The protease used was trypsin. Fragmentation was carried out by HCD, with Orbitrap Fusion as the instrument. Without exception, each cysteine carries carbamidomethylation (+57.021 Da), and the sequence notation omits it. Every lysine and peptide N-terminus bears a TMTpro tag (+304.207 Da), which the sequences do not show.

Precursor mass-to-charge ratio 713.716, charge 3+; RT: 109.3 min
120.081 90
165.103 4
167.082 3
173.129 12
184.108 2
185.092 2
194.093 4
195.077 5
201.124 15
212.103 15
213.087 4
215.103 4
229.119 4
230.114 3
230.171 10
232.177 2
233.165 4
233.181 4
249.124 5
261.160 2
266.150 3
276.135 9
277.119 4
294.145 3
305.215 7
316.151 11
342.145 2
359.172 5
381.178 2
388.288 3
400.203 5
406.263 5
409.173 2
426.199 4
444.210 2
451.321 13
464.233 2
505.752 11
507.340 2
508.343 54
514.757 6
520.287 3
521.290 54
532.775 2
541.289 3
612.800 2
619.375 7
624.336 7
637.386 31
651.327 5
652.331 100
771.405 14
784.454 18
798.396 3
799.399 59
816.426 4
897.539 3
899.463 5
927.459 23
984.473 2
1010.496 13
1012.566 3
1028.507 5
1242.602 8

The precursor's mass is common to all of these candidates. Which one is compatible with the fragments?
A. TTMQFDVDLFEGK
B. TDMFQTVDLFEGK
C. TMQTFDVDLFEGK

B
Matching the b and y ions to the spectrum gives 9 for A, 13 for B and 9 for C.

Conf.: 0.99
Assigned peaks:
652.331,b3
120.081,immonium F
799.399,b4
508.343,y2
521.290,b2
637.386,y3
927.459,b5
784.454,y4
212.103,internal QT-H2O
201.124,internal TV
771.405,a4
451.321,y1
1010.496,b6-H2O
173.129,internal TV-CO
316.151,internal TVD
276.135,internal FQ
1242.602,b8
305.215,cleaved tag
624.336,a3
619.375,y3-H2O
406.263,b1
899.463,a5
249.124,internal FE-CO
1028.507,b6
233.165,internal LF-CO
277.119,internal FE
215.103,internal VD
229.119,internal DL
230.114,internal QT
1012.566,y6
897.539,y5
444.210,internal QTVD
261.160,internal LF